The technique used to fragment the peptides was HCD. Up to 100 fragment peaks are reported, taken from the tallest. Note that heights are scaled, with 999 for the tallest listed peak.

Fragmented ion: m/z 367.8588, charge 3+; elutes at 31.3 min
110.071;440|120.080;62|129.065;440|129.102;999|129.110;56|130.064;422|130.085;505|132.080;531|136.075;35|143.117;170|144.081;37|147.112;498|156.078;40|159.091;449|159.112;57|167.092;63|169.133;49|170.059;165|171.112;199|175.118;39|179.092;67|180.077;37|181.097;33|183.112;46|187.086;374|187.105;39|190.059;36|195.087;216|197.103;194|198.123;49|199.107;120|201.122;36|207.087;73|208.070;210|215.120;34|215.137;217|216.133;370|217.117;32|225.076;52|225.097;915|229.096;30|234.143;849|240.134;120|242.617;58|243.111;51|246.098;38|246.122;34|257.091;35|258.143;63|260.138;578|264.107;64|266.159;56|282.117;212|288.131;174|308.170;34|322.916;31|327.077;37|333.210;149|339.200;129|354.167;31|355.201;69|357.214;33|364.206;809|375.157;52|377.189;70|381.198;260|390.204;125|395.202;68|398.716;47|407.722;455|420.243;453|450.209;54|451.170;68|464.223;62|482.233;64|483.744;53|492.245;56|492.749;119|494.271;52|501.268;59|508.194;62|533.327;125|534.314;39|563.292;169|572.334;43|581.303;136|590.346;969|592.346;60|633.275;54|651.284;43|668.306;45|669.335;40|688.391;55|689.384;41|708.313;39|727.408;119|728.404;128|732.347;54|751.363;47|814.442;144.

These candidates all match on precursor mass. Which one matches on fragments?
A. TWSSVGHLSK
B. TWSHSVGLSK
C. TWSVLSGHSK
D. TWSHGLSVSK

(D)
The counts of b and y ions that match are 7 for A, 8 for B, 7 for C and 11 for D.

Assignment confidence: 99%
Assignments:
m/z 129.102: y1-H2O
m/z 590.346: y6
m/z 225.097: internal-SH
m/z 234.143: y2
m/z 364.206: y7++
m/z 260.138: a2
m/z 130.085: y1-NH3
m/z 147.112: y1
m/z 407.722: y8++
m/z 420.243: y4
m/z 159.091: imm. W
m/z 110.071: imm. H
m/z 216.133: y2-H2O
m/z 195.087: internal-HG
m/z 282.117: internal-SHG
m/z 171.112: internal-GL
m/z 197.103: internal-SH-CO
m/z 288.131: b2
m/z 143.117: internal-GL-CO
m/z 333.210: y3
m/z 814.442: y8
m/z 533.327: y5
m/z 240.134: internal-GLS-H2O
m/z 727.408: y7
m/z 207.087: internal-SH-H2O
m/z 355.201: y7-H2O++
m/z 395.202: internal-SHGL
m/z 264.107: internal-SHG-H2O
m/z 258.143: internal-GLS
m/z 167.092: internal-HG-CO
m/z 159.112: internal-SV-CO
m/z 492.245: y9-NH3++
m/z 398.716: y8-H2O++
m/z 183.112: internal-LS-H2O
m/z 572.334: y6-H2O
m/z 187.105: internal-SV
m/z 201.122: internal-LS
m/z 308.170: internal-HGL
m/z 357.214: internal-GLSV
m/z 217.117: y2-NH3